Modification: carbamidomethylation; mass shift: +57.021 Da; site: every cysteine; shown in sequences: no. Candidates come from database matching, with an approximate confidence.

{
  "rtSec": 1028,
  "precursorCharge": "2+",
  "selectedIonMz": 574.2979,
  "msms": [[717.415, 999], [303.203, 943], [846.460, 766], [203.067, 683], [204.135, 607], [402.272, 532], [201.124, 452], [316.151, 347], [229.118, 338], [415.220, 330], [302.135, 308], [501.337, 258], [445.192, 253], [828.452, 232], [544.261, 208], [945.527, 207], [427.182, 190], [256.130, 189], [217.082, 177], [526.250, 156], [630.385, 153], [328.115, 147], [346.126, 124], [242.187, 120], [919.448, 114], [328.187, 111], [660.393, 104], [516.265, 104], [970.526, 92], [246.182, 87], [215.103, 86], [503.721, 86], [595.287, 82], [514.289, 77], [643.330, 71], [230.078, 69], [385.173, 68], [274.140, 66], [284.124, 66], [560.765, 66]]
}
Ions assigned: no ion series assigned
Peptide: unknown
Precursor neutral mass: 1146.581 Da

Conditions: Derived from Galleria mellonella. Experimental condition: material: saliva; time: larva; medium: beeswax. The sample was digested using trypsin. The mass spectrometer was Q Exactive HF.